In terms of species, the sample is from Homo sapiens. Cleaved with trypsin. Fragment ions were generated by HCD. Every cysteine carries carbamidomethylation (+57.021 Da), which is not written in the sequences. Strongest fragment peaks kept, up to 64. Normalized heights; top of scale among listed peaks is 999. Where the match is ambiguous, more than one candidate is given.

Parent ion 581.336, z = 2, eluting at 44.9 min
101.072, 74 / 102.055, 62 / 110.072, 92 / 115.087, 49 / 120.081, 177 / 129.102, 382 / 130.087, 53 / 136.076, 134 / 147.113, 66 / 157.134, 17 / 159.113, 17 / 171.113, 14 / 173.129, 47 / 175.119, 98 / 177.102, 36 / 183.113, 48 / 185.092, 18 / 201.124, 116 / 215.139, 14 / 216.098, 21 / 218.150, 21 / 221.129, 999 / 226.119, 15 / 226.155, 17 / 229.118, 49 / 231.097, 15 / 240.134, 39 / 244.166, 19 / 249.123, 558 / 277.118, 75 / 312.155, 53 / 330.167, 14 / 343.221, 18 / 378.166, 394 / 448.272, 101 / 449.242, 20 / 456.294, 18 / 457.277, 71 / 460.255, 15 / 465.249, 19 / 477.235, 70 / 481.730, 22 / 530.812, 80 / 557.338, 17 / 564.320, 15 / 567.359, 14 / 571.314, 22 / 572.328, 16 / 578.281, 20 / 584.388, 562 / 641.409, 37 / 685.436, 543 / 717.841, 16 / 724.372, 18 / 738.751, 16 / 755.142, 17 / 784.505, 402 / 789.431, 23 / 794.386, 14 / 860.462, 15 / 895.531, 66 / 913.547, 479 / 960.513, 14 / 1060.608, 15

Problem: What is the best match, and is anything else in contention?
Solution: TFEVTPIRAK (prob. 99%)

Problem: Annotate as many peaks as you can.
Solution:
  102.055 Imm-E
  120.081 Imm-F
  129.102 y1-H2O
  130.087 y1-NH3
  147.113 y1
  201.124 y2-NH3
  218.150 y2
  221.129 a2
  229.118 internal-EV
  249.123 b2
  277.118 internal-FE
  312.155 internal-EVT-H2O
  330.167 internal-EVT
  343.221 y6++
  378.166 b3
  448.272 y8-H2O++
  449.242 a4
  457.277 y8++
  477.235 b4
  530.812 y9++
  567.359 y5-NH3
  572.328 precursor-H2O++
  578.281 b5
  584.388 y5
  685.436 y6
  784.505 y7
  895.531 y8-H2O
  913.547 y8
  1060.608 y9

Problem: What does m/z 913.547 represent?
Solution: Identity of m/z 913.547: y8 - the last 8 residues (EVTPIRAK), charge 1+.

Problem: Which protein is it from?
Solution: Delta(14)-sterol reductase LBR (LBR, Q14739), residues 196 to 205.

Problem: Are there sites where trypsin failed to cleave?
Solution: Yes, 1; the enzyme did not cut after R8.

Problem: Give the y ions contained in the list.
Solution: y1, y2, y5, y6, y7, y8 and y9.